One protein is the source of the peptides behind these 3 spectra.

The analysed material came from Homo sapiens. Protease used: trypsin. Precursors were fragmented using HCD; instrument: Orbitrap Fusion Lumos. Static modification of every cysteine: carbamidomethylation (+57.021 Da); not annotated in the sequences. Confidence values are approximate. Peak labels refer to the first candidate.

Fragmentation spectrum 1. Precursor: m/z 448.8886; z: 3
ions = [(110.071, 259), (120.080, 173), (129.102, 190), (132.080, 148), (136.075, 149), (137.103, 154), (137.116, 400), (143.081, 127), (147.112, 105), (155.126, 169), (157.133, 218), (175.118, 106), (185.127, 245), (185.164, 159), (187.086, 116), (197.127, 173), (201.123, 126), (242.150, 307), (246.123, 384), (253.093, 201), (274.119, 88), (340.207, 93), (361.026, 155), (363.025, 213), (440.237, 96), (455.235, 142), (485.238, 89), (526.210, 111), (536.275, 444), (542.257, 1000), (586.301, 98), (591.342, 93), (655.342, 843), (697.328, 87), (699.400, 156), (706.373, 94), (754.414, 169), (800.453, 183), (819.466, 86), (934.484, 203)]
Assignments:
155.126 y1
340.207 y3
455.235 y4
591.342 y5
706.373 y6
819.466 y7
934.484 y8
536.275 y9(2+)
274.119 b2
526.210 b4
137.116 y1-H2O
246.123 a2
110.071 immonium H
Likeliest peptide: SWHDIDK[Label:13C(6)15N(2)]DNAK[Label:13C(6)15N(2)] - very high

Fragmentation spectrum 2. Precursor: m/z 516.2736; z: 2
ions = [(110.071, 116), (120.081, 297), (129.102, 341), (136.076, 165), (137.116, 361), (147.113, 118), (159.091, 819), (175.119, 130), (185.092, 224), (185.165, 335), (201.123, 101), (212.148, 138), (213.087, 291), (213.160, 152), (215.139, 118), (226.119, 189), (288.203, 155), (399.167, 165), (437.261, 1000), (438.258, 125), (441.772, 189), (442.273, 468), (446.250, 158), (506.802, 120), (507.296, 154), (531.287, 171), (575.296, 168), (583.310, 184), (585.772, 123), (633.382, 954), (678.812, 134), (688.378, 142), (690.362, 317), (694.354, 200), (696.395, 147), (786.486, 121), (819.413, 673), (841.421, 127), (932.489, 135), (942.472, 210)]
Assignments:
212.148 y2
437.261 y4
633.382 y6
213.087 b2
399.167 b3
137.116 y1-H2O
185.092 a2
159.091 immonium W
Likeliest peptide: DPWPVPQGK[Label:13C(6)15N(2)] - high

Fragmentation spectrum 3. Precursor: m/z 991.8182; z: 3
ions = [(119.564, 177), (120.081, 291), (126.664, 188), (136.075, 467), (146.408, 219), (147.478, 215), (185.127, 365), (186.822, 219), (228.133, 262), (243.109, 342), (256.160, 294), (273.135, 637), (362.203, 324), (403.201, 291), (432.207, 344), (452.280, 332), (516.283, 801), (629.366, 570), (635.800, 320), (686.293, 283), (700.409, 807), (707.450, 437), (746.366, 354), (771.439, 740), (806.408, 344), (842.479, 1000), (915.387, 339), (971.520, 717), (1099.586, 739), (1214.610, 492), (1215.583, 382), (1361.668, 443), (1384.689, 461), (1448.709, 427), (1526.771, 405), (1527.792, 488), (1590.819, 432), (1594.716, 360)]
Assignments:
185.127 y1
256.160 y2
403.201 y3
516.283 y4
629.366 y5
700.409 y6
771.439 y7
842.479 y8
971.520 y9
1099.586 y10
1214.610 y11
1361.668 y12
1448.709 y13
686.293 b6
915.387 b8
273.135 a2
228.133 internal NI
243.109 internal QN
120.081 immonium F
Likeliest peptide: NWADAQTQIQNIAASFDQEAAAILM[Oxidation]AR[Label:13C(6)15N(4)] - very high

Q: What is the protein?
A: Protein transport protein Sec23A (SEC23A, Q15436).

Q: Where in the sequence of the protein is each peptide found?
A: DPWPVPQGK (250-258), SWHDIDKDNAK (312-322), NWADAQTQIQNIAASFDQEAAAILMAR (502-528).

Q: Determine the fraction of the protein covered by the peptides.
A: 47 of 765 residues covered (6%).